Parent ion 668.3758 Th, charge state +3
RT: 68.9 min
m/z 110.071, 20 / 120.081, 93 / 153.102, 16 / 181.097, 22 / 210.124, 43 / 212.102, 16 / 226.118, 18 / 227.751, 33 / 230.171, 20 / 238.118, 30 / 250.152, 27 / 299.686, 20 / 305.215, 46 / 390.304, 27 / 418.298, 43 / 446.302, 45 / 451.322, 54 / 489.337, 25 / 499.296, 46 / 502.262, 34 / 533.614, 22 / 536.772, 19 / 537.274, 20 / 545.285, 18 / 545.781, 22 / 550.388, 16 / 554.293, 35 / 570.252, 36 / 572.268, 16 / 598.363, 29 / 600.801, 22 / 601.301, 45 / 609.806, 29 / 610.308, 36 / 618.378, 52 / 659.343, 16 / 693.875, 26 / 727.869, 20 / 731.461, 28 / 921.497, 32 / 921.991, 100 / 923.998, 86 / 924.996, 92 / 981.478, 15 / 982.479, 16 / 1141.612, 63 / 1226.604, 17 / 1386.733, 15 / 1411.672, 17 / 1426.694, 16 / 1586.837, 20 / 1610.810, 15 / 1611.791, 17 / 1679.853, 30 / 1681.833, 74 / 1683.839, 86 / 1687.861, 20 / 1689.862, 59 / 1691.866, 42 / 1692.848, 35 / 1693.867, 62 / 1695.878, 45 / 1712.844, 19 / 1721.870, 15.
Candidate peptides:
1. (+304.21)-IAELMPGASGAEVK(+304.21) + a sodium ion in place of a proton (+21.982 Da) (site open) (0.40)
Neutral mass: 2002.106 Da
Annotated peaks: cleaved tag (305.215), a1 (390.304), b1 (418.298), y1 (451.322), b2 (489.337), y2 (550.388), b3 (618.378), b4 (731.461), y9 (1141.612)

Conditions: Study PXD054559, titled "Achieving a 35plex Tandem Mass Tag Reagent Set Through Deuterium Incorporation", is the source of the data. Material from Homo sapiens was analysed. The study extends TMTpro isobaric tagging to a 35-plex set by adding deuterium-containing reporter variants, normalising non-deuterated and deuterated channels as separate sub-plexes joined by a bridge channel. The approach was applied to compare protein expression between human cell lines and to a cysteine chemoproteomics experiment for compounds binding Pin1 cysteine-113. Sample details: material: cells. The protease used was trypsin. Method used for fragmentation: HCD.